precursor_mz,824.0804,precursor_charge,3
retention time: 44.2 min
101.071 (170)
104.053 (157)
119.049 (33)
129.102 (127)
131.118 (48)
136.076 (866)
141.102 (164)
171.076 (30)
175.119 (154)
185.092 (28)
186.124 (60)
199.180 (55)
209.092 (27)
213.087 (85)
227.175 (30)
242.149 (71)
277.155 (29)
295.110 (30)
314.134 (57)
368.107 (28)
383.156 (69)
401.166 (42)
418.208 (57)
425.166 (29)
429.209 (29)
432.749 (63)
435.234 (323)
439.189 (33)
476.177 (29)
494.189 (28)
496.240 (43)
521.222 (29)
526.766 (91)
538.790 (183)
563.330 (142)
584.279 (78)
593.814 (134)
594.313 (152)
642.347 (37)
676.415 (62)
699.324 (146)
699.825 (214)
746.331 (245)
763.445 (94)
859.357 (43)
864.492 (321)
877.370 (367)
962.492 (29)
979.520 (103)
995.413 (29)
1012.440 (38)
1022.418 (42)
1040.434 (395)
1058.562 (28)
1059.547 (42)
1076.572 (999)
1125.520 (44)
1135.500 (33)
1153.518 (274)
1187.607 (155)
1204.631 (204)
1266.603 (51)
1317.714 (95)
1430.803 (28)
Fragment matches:
| m/z | ion |
|---|---|
| 175.119 | y1 |
| 435.234 | y3 |
| 563.330 | y4 |
| 676.415 | y5 |
| 763.445 | y6 |
| 864.492 | y7 |
| 432.749 | y7^2 |
| 979.520 | y8 |
| 1076.572 | y9 |
| 538.790 | y9^2 |
| 1204.631 | y10 |
| 1317.714 | y11 |
| 1430.803 | y12 |
| 186.124 | b1 |
| 429.209 | b4 |
| 746.331 | b7 |
| 877.370 | b8 |
| 439.189 | b8^2 |
| 1040.434 | b9 |
| 1153.518 | b10 |
| 1266.603 | b11 |
| 418.208 | y3-NH3 |
| 962.492 | y8-NH3 |
| 1058.562 | y9-H2O |
| 1059.547 | y9-NH3 |
| 1187.607 | y10-NH3 |
| 593.814 | y10-H2O^2 |
| 859.357 | b8-H2O |
| 1022.418 | b9-H2O |
| 1135.500 | b10-H2O |
| 1012.440 | a9 |
| 1125.520 | a10 |
| 185.092 | int. PD-CO |
| 199.180 | int. LI-CO |
| 213.087 | int. PD |
| 227.175 | int. LI |
| 242.149 | int. IQ |
| 277.155 | int. YL |
| 295.110 | int. MY |
| 314.134 | int. PDT |
| 401.166 | int. PDTS |
| 642.347 | int. PDTSIK |
| 101.071 | immonium Q |
| 104.053 | immonium M |
| 136.076 | immonium Y |
| 594.313 | y10-H2O^2 M+1 |
Best hit: (cam)-KGGETSEMYLIQPDTSIKPYR
Estimated confidence: tentative
Alternatives: KGGE(cam)TSEMYLIQPDTSIKPYR, doubtful
Precursor neutral mass: 2469.219 Da

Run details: The sample analysed here came from Mus musculus. Recorded for this sample: strain: CD1; material: plasma; extract: heparin-bound fraction; health: normal pancreas. Enzyme: trypsin. The instrument used was Q Exactive.